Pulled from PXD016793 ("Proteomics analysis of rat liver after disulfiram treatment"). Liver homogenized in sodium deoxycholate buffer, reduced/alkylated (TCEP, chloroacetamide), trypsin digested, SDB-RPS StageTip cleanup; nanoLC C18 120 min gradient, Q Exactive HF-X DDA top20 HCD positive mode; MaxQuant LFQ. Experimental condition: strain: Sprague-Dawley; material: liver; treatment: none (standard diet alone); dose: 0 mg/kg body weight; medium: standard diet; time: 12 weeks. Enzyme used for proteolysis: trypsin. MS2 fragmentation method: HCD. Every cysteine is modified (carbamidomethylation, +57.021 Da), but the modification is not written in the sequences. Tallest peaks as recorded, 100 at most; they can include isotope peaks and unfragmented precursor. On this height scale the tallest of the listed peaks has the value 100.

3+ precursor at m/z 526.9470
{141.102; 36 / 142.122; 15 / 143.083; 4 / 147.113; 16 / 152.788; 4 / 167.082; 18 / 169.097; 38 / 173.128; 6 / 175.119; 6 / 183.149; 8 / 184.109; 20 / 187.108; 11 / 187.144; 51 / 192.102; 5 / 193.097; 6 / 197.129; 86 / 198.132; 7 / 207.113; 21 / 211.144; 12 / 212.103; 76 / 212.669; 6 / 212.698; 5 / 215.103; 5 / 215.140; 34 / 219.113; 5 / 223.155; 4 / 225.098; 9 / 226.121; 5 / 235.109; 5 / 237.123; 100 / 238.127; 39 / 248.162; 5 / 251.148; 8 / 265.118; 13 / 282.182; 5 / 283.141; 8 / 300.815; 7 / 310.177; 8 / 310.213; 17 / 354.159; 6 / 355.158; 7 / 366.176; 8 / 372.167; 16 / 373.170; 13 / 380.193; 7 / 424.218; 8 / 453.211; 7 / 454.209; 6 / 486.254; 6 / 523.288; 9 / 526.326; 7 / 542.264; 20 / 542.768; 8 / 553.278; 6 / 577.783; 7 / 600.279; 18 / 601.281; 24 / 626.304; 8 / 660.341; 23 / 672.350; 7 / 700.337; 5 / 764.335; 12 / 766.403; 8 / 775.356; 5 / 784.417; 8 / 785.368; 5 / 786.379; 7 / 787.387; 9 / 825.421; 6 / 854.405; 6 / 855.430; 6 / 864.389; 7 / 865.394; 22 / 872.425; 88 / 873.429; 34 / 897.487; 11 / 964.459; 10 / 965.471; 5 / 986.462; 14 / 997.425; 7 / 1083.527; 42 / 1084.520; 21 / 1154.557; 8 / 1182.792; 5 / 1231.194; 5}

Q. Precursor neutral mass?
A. The m/z less the proton mass (1.00728), all multiplied by 3, is 1577.819 Da.

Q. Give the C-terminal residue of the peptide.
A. Residue: lysine (K).

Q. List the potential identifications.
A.
1. ITLPAPNPDHVGGYK | almost certain

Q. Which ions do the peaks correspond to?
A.
872.425,y8
197.129,b2-H2O
187.144,a2
1083.527,y10
873.429,y8 isotope
215.140,b2
660.341,y6
542.264,y10^2
310.213,b3-H2O
147.113,y1
986.462,y9
523.288,y5
424.218,y4
1154.557,y11
310.177,y2
542.768,y10^2 isotope
626.304,y12^2
283.141,int(APN)
198.132,b2-H2O isotope
380.193,int(PAPN)
577.783,y11^2
854.405,y8-H2O
282.182,int(LPA)

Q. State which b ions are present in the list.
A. b2.

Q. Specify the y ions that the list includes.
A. y1, y2, y4, y5, y6, y8, y9, y10, y11 and y12.